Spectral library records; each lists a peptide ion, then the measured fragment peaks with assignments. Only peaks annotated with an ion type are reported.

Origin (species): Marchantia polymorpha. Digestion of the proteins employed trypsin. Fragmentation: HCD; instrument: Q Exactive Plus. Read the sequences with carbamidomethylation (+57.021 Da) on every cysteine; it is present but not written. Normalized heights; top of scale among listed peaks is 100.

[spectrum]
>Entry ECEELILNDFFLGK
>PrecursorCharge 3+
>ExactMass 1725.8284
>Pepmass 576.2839
ion at 120.080, 100 "immonium F"
ion at 840.417, 91 "y7"
ion at 317.216, 64 "y3"
ion at 204.133, 56 "y2"
ion at 661.245, 54 "b5"
ion at 129.102, 49 "y1-H2O"
ion at 272.068, 49 "b2-H2O"
ion at 419.120, 43 "b3"
ion at 530.151, 42 "b4-H2O"
ion at 726.382, 39 "y6"
ion at 611.352, 37 "y5"
ion at 548.162, 36 "b4"
ion at 524.212, 30 "internal NDFF"
ion at 259.091, 28 "internal EE"
ion at 464.279, 27 "y4"
ion at 372.174, 26 "internal EEL"
ion at 377.142, 25 "internal NDF"
ion at 354.161, 24 "internal EEL-H2O"
ion at 401.112, 23 "b3-H2O"
Chance of being right: 99%

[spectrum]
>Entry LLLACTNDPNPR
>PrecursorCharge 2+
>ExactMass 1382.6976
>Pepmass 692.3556
ion at 483.266, 100 "y4"
ion at 227.174, 81 "b2"
ion at 199.180, 61 "a2"
ion at 1044.448, 55 "y9"
ion at 973.414, 41 "y8"
ion at 1157.531, 36 "y10"
ion at 175.119, 32 "y1"
ion at 340.258, 28 "b3"
ion at 813.383, 22 "y7"
ion at 712.339, 15 "y6"
ion at 185.128, 15 "internal LA"
ion at 272.171, 14 "y2"
ion at 487.211, 14 "y8++"
ion at 133.043, 13 "immonium C(cam)"
ion at 157.133, 12 "internal LA-CO"
ion at 298.211, 11 "internal LLA"
ion at 345.156, 8 "internal LAC"
ion at 579.271, 8 "y10++"
Chance of being right: 99%

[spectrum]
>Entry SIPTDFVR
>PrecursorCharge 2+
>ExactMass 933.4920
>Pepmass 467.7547
ion at 173.128, 100 "a2"
ion at 367.695, 97 "y6++"
ion at 734.382, 88 "y6"
ion at 637.329, 54 "y5"
ion at 536.282, 28 "y4"
ion at 421.256, 17 "y3"
ion at 201.123, 15 "b2"
ion at 171.113, 13 "internal PT-CO"
ion at 199.107, 11 "internal PT"
ion at 175.119, 10 "y1"
ion at 120.081, 6 "immonium F"
ion at 461.200, 4 "internal PTDF"
ion at 717.357, 3 "y6-NH3"
ion at 358.689, 3 "y6-H2O++"
ion at 314.133, 3 "internal PTD"
ion at 716.374, 2 "y6-H2O"
ion at 619.317, 2 "y5-H2O"
ion at 274.188, 1 "y2"
ion at 158.093, 1 "y1-NH3"
ion at 257.159, 1 "y2-NH3"
ion at 263.102, 1 "internal DF"
Chance of being right: 99%